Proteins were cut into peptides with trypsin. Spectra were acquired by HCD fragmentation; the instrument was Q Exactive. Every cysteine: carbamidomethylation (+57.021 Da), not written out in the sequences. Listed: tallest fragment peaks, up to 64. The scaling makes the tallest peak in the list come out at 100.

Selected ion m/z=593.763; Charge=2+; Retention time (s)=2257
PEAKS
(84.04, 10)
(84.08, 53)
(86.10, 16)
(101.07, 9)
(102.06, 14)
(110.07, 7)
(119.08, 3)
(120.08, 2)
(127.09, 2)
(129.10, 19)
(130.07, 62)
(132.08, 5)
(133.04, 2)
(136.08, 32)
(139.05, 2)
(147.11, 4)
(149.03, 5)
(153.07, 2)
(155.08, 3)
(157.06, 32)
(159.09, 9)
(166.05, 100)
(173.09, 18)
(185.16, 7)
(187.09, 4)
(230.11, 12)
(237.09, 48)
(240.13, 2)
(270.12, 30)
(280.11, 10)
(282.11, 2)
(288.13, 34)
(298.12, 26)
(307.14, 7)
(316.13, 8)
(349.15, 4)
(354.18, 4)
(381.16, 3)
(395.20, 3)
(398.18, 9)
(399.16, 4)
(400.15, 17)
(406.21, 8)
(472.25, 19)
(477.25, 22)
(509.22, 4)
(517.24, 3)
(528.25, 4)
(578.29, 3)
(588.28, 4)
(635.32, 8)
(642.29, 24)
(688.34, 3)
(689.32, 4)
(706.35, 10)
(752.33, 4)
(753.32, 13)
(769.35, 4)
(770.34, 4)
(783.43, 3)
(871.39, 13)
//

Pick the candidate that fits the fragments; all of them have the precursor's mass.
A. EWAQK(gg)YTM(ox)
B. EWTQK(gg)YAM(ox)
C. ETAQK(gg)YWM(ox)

Option B.

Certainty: high
Peak annotations:
- 84.04: imm. E-H2O
- 101.07: imm. Q
- 102.06: a1
- 136.08: imm. Y
- 159.09: imm. W
- 166.05: y1
- 173.09: y2-CH4SO
- 230.11: int TQ
- 237.09: y2
- 288.13: a2
- 298.12: b2-H2O
- 316.13: b2
- 399.16: b3-H2O
- 400.15: y3
- 406.21: int K(gg)Y
- 472.25: int TQK(gg)
- 477.25: int K(gg)YA
- 578.29: y4-CH4SO
- 635.32: int TQK(gg)Y
- 642.29: y4
- 706.35: y5-CH4SO
- 753.32: y5-NH3
- 770.34: y5
- 871.39: y6